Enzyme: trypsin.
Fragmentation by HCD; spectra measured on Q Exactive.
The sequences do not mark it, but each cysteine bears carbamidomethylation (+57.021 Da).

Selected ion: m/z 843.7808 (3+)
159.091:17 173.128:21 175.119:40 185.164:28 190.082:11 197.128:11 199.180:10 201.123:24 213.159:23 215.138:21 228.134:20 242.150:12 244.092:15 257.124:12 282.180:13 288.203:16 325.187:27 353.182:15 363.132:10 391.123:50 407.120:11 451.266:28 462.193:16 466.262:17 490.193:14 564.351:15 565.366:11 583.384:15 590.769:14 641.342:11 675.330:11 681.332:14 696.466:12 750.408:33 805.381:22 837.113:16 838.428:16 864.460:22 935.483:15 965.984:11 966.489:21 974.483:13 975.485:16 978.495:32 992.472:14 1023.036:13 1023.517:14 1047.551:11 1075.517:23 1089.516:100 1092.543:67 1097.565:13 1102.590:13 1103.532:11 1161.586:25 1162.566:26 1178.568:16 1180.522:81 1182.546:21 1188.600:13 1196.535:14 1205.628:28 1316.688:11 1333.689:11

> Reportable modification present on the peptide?
None.

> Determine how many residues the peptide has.
The peptide is 22 residues long.

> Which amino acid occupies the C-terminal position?
Arginine, R.

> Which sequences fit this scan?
{"VLSLGLLNQEEQLNNNGELYIR": "99%"}

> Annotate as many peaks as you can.
175.119	y1
185.164	a2
213.159	b2
282.180	b3-H2O
288.203	y2
451.266	y3
564.351	y4
565.366	b6-H2O
583.384	b6
696.466	b7
750.408	y6
864.460	y7
978.495	y8
1075.517	y9-NH3
1092.543	y9
1188.600	y10-NH3
1205.628	y10
1333.689	y11

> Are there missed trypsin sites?
There are none.

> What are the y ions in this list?
y1, y2, y3, y4, y6, y7, y8, y9, y10 and y11.